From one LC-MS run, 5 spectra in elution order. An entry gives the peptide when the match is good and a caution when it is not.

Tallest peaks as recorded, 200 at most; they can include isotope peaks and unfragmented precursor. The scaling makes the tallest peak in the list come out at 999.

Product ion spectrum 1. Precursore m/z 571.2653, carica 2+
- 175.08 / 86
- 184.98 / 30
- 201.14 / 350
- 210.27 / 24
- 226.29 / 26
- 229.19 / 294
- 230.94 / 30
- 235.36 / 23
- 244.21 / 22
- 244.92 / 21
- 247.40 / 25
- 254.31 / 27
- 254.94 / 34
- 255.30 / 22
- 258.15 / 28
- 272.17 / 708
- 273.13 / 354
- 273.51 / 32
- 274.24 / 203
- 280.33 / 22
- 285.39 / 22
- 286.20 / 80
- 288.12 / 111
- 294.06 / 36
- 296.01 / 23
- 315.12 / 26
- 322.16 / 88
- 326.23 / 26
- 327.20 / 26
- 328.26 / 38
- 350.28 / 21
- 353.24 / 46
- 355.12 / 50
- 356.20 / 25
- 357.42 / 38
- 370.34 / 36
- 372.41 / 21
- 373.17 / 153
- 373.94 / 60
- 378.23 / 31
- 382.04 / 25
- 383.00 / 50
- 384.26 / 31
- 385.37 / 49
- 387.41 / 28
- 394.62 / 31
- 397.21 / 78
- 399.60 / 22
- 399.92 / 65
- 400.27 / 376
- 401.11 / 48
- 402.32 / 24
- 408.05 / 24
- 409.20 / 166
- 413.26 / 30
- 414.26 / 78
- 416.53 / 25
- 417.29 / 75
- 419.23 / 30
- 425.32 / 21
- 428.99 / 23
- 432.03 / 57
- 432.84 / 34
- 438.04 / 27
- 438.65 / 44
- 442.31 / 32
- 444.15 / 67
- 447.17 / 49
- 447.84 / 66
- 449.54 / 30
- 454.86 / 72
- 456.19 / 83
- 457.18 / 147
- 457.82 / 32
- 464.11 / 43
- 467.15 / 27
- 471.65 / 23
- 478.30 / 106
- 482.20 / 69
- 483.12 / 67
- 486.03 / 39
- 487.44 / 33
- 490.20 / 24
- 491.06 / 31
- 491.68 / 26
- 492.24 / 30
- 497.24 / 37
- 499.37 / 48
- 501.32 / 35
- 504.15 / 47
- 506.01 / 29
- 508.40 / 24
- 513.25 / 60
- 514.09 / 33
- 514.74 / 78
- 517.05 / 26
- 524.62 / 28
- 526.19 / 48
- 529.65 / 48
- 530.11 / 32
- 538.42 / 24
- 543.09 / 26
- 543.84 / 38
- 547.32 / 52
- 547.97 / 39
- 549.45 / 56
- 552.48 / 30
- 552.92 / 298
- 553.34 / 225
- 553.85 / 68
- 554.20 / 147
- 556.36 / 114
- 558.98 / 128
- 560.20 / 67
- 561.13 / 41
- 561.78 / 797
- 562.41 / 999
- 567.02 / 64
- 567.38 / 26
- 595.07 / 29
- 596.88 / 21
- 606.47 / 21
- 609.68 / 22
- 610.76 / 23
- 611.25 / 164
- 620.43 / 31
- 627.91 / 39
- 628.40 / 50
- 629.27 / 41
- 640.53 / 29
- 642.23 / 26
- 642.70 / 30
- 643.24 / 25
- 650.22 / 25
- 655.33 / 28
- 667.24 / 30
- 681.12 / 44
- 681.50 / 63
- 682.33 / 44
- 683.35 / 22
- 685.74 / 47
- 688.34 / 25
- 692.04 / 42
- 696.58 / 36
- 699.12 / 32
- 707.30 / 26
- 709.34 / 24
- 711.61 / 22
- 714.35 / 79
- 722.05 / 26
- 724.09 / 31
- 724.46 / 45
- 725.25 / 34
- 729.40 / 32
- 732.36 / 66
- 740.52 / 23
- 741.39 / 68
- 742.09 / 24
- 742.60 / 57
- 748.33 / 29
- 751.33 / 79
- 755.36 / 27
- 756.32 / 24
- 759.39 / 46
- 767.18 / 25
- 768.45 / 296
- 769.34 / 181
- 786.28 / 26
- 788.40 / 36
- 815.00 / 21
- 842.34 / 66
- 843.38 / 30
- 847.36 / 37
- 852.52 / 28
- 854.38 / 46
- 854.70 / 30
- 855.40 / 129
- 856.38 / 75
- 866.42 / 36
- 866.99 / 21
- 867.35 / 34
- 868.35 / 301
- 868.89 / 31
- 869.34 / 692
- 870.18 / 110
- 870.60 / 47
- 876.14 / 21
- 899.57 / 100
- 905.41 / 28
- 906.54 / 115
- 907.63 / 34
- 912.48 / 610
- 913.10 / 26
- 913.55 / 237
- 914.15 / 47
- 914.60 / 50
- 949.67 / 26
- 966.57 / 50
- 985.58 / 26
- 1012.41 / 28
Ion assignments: 561.78 is parent-H2O(2+) | 912.48 is y9 | 201.14 is a2 | 768.45 is y7 | 229.19 is b2 | 769.34 is y7+i | 409.20 is y3 | 373.17 is b4 | 855.40 is y8 | 556.36 is b6-H2O | 322.16 is y2 | 175.08 is y1 | 286.20 is b3 | 714.35 is b8-H2O | 856.38 is y8+i | 732.36 is b8 | 258.15 is a3
Candidate peptides:
- DLGSSNGTSFR selected as M+1 (confidence 0.99)
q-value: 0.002 | Protein: Protein-serine/threonine phosphatase (AB1Y20_013578, A0AB34IIZ4) | Position in protein: 547-557 | Organism: Prymnesium parvum | Precursor neutral mass: 1140.516 Da (M+1 peak)

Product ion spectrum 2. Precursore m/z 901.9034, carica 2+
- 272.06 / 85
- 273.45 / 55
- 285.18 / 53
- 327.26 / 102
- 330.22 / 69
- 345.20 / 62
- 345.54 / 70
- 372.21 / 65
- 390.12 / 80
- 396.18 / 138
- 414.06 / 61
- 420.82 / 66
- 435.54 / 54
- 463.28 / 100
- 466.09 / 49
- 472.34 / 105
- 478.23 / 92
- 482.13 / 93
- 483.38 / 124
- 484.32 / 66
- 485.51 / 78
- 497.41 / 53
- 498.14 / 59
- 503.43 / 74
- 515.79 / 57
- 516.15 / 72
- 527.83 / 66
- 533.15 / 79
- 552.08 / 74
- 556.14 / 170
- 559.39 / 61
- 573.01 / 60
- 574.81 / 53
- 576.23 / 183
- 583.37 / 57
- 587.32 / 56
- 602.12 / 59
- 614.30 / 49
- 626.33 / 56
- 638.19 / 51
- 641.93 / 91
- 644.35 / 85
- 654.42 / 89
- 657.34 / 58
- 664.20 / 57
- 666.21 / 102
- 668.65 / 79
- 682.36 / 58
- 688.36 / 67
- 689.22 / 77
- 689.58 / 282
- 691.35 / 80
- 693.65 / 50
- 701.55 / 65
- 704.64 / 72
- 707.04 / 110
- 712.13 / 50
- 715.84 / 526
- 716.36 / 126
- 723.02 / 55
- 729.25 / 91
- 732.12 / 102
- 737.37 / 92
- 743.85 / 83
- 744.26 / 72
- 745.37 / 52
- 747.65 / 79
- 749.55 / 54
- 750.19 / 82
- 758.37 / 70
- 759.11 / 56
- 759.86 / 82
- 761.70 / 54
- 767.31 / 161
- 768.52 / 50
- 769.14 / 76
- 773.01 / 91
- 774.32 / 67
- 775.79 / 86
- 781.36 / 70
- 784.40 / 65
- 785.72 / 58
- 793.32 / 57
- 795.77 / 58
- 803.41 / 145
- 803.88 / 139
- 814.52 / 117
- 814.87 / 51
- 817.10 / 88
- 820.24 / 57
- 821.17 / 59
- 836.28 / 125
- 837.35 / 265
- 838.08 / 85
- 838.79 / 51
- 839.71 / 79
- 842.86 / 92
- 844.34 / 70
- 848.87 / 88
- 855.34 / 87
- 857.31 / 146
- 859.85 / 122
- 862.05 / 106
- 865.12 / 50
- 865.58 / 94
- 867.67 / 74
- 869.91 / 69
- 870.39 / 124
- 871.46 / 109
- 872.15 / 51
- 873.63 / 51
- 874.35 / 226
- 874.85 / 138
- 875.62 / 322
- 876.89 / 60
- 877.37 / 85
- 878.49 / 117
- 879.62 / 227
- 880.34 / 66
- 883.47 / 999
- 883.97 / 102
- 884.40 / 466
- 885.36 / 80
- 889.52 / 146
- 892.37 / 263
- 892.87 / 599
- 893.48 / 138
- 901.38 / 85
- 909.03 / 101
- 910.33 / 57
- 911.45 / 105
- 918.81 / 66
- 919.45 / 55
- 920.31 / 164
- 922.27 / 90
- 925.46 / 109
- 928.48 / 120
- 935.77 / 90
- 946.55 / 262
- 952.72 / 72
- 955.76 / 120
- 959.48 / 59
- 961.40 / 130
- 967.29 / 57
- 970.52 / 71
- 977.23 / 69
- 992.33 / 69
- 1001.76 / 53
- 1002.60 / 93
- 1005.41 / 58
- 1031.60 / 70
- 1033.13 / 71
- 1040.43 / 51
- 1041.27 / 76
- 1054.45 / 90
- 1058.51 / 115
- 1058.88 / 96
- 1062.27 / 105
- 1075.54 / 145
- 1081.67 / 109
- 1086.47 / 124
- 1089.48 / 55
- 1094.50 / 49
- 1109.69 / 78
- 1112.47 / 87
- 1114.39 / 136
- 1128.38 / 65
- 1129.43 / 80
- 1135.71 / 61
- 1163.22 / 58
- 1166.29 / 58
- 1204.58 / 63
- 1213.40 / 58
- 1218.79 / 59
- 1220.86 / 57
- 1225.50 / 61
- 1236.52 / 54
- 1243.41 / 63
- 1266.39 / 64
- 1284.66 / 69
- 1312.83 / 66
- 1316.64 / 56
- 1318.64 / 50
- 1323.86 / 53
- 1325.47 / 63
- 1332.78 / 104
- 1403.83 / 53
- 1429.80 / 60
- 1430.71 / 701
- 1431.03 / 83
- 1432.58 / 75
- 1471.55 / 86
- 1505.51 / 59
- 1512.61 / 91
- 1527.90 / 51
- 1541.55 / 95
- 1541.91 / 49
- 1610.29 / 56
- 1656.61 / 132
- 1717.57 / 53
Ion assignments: 1430.71 is y12 | 892.87 is parent-H2O(2+) | 715.84 is y12(2+) | 875.62 is y7 | 946.55 is y8 | 576.23 is y5 | 857.31 is b7 | 1075.54 is y9 | 1114.39 is b9 | 1656.61 is b14 | 1086.47 is a9 | 928.48 is y8-H2O or b8 | 1058.51 is y9-NH3 | 1541.55 is b13 | 272.06 is b2 | 390.12 is y3 | 372.21 is y3-H2O | 1204.58 is y10 | 345.20 is a3 | 910.33 is b8-H2O | 1316.64 is y11-NH3
Candidate peptides:
- (fo)-ENTPEEEAWLADKDK (confidence 0.45)
- ENT(fo)PEEEAWLADKDK (confidence 0.05)
Localization is not certain.
Precursor neutral mass: 1801.792 Da

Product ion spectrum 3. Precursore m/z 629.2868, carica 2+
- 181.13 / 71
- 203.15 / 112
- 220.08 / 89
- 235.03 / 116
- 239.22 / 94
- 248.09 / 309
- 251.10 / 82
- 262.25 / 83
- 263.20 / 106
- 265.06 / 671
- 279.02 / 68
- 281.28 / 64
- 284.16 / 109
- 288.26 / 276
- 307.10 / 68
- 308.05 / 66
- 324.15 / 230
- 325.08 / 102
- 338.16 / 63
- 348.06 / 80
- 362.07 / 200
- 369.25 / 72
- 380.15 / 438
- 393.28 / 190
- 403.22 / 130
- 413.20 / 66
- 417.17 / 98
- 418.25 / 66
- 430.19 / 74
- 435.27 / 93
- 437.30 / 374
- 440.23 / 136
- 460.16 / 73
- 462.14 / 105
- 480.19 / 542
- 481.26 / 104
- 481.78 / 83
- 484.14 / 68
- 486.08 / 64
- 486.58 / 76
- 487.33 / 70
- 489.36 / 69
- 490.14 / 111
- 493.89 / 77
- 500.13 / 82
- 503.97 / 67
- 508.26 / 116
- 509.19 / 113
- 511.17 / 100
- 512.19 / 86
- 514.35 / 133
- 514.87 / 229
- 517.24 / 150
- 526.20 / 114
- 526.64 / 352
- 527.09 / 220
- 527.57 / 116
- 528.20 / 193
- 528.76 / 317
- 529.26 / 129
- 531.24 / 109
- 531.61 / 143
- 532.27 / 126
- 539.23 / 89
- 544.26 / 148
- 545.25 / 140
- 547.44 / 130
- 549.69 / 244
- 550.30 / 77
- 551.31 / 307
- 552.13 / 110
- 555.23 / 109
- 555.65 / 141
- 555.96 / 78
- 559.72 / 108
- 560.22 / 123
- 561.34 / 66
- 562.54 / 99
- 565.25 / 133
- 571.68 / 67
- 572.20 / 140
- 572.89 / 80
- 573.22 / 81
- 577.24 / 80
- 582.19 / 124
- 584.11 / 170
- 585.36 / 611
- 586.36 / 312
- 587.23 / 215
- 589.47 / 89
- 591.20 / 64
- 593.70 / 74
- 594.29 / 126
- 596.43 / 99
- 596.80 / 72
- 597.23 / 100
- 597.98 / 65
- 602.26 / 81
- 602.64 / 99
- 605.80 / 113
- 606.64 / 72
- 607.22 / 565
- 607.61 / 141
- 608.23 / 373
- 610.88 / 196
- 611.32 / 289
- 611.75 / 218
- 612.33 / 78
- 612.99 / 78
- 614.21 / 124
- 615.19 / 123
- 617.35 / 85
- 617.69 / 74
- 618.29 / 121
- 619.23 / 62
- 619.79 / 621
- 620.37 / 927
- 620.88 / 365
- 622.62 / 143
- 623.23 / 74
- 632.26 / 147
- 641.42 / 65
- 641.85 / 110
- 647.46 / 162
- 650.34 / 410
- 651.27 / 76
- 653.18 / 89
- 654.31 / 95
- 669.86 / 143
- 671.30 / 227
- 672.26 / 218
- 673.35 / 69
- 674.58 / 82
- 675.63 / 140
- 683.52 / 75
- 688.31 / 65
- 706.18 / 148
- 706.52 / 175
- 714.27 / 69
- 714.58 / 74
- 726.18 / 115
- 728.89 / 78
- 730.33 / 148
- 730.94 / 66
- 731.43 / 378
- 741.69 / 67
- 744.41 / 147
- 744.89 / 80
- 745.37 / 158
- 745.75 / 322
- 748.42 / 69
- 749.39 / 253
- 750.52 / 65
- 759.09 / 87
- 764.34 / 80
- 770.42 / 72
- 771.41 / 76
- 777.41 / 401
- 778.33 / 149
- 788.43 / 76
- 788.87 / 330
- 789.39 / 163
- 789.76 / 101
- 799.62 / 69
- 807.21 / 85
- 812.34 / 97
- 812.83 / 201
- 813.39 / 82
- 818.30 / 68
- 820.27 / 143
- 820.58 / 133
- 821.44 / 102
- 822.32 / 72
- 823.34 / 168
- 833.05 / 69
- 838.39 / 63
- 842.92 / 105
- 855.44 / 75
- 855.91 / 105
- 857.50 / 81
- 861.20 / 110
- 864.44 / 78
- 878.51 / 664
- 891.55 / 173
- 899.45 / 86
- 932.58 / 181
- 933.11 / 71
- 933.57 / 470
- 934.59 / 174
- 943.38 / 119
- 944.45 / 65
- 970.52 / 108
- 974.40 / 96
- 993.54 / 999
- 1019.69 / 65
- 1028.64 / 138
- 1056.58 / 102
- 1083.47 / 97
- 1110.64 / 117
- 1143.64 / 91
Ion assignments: 619.79 is parent-H2O(2+) | 607.22 is b6 | 480.19 is y4 | 650.34 is y6 | 777.41 is b8 | 437.30 is b4 | 551.31 is y5 | 749.39 is y7 | 393.28 is y3 | 891.55 is y9 | 778.33 is b8+i | 508.26 is b5 | 203.15 is b2 | 490.14 is b5-H2O | 552.13 is y5+i | 481.26 is y4+i | 262.25 is y2 | 348.06 is b3-H2O | 864.44 is b9 | 651.27 is y6+i | 688.31 is b7-H2O | 750.52 is y7+i | 338.16 is a3
Candidate peptides:
- DSYAAVVASMDK selected as M+1 (confidence 0.90)
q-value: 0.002 | Protein: Piwi domain-containing protein (AB1Y20_010261, A0AB34K8Z3) | Position in protein: 729-740 | Organism: Prymnesium parvum | Precursor neutral mass: 1256.559 Da (M+1 peak)

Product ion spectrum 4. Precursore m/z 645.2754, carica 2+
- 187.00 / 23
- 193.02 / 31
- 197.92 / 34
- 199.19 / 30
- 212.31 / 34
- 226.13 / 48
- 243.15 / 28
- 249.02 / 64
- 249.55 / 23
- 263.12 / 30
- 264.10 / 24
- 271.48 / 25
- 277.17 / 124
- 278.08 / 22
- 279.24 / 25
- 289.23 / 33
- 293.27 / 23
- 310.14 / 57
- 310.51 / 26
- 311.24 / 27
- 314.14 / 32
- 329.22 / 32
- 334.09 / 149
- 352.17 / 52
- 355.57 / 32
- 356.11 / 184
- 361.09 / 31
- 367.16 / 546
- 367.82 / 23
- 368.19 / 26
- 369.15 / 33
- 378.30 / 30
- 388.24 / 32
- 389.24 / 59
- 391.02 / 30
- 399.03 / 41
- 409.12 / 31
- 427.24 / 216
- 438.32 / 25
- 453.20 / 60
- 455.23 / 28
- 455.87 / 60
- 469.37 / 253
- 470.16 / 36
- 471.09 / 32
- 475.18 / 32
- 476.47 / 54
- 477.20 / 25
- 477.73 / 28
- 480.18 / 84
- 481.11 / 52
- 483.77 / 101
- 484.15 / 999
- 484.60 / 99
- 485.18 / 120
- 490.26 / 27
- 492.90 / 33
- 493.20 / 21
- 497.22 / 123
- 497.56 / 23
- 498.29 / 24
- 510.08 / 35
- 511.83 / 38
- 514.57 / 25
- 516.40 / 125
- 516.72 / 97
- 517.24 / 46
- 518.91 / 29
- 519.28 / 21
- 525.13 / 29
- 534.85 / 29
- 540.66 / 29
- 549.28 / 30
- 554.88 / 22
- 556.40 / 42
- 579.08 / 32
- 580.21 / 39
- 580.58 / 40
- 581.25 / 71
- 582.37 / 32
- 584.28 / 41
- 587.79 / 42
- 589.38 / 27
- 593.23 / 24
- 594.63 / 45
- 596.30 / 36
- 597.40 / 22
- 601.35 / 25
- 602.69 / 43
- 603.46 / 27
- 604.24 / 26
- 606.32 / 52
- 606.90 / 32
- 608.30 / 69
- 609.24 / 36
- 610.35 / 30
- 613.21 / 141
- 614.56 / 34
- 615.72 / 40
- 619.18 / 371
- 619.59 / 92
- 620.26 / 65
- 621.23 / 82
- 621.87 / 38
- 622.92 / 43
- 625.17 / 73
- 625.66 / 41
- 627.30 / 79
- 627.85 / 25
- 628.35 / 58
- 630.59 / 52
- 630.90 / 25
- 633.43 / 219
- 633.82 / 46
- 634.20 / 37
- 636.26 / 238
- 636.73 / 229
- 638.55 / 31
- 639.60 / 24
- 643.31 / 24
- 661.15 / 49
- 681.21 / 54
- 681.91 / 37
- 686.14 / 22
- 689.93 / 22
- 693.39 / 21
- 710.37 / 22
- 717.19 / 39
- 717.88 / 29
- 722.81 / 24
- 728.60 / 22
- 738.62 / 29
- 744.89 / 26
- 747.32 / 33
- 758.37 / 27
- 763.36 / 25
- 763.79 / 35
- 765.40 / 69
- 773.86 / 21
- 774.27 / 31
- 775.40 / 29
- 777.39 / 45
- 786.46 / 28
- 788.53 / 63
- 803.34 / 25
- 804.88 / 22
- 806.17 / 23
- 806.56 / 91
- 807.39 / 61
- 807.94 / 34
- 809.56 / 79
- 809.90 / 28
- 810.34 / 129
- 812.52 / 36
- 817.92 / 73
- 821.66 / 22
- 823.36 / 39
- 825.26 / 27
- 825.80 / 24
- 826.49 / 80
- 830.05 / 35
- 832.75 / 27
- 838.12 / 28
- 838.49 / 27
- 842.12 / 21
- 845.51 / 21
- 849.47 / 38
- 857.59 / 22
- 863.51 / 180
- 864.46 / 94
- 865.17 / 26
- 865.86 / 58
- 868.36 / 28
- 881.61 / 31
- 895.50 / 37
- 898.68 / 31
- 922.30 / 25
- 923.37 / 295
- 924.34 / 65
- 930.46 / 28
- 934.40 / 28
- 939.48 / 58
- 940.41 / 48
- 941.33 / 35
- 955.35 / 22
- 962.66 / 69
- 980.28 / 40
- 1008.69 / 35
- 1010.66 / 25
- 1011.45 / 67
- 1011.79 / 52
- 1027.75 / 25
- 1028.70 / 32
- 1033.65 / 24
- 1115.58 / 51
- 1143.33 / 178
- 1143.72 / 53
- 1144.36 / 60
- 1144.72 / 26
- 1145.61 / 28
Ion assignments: 484.15 is b5 | 367.16 is y3 | 619.18 is a6 | 923.37 is b8 | 636.26 is parent-H2O(2+) | 427.24 is b4 | 356.11 is b3 | 863.51 is y7 | 1143.33 is b10 | 810.34 is b7 | 516.40 is y9(2+) | 864.46 is y7+i | 806.56 is y6 | 480.18 is y4 | 924.34 is b8+i | 807.39 is y6+i | 310.14 is y2
Candidate peptides:
- C(pyrocam)DPAGYYIGYK (confidence 0.75)
Precursor neutral mass: 1288.536 Da

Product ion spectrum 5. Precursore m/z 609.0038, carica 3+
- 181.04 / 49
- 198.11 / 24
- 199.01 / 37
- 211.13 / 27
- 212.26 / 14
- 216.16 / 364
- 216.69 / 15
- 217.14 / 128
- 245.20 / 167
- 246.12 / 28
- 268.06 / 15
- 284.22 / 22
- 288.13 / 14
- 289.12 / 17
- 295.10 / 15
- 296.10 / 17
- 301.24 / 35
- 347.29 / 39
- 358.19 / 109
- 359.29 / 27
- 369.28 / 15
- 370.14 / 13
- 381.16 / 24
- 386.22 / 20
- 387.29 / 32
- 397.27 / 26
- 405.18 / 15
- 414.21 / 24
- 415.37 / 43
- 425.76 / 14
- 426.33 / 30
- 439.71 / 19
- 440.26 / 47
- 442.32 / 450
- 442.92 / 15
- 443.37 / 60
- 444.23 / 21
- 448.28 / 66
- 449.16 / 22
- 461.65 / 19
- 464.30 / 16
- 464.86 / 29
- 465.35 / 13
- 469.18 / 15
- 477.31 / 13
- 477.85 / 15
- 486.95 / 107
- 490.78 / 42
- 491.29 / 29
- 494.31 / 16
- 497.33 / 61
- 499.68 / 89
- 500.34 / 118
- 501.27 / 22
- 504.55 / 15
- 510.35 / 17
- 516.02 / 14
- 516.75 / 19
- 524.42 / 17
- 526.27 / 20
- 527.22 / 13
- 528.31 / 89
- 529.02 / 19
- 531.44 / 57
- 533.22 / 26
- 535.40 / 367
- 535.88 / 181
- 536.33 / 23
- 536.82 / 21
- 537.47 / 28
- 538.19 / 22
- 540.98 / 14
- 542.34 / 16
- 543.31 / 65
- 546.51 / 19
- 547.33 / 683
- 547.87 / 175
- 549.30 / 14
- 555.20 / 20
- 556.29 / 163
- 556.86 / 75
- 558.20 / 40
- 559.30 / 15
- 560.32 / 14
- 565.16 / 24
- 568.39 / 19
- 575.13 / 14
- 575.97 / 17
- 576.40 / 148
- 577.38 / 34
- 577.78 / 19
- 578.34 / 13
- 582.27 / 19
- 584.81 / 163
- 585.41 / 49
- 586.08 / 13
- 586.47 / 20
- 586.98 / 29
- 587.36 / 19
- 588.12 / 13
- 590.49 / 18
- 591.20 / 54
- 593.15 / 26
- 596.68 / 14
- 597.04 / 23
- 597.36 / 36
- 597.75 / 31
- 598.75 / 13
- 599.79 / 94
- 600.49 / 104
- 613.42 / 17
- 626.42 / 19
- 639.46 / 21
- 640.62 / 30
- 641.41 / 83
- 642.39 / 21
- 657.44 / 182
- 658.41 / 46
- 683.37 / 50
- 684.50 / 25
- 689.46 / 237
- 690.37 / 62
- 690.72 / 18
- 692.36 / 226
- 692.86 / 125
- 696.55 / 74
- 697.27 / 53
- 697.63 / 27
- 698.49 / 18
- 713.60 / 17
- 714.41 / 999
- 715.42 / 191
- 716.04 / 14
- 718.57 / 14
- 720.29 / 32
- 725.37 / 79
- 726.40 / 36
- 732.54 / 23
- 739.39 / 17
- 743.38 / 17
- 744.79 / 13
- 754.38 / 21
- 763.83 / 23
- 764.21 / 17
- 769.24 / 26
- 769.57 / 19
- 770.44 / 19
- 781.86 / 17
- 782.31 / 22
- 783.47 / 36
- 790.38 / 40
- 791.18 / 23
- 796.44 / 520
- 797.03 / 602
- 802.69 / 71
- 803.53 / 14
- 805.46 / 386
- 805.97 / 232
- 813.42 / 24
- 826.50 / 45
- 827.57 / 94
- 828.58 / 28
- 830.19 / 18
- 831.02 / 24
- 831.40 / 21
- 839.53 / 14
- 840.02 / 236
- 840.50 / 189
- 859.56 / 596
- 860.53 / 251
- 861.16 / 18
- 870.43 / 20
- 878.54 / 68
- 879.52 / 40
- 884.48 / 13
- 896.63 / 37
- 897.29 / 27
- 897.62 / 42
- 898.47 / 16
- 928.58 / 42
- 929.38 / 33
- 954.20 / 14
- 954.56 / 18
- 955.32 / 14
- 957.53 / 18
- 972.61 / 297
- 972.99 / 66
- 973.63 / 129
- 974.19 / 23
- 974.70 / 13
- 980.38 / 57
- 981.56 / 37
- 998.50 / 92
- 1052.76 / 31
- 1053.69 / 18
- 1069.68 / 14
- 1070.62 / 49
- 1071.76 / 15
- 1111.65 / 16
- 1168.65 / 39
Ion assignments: 714.41 is y7 | 547.33 is b11-H2O(2+) | 796.44 is y16-H2O(2+) | 442.32 is y4 | 805.46 is y16(2+) | 216.16 is b2 | 840.02 is b17(2+) | 692.36 is b14(2+) | 715.42 is y7+i | 657.44 is y6 | 584.81 is b12(2+) | 556.29 is b11(2+) | 827.57 is y8 | 998.50 is b10 | 499.68 is b10(2+) | 725.37 is b7 | 543.31 is y5 | 497.33 is b5 | 658.41 is y6+i | 826.50 is b8 | 928.58 is y9 | 897.62 is b9 | 1168.65 is b12 | 726.40 is b7+i | 426.33 is b4 | 828.58 is y8+i | 898.47 is b9+i
Candidate peptides:
- SQPLADITATIGNTPVVK (confidence 0.99)
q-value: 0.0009 | Protein: Tryptophan synthase beta chain-like PALP domain-containing protein (AB1Y20_009742, A0AB34K5D7) | Position in protein: 35-52 | Organism: Prymnesium parvum | Precursor neutral mass: 1823.990 Da

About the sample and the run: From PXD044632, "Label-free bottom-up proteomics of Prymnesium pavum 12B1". The biological material was derived from Prymnesium parvum. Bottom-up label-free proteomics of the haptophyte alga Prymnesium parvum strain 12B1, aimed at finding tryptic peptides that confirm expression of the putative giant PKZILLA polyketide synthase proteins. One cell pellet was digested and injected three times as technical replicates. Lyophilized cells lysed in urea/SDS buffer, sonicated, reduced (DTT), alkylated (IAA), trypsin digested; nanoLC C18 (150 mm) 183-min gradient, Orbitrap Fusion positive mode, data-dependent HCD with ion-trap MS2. Cleavage enzyme: trypsin. Acquired on Orbitrap Fusion with CID. Fragment m/z values are accurate only to about 0.5.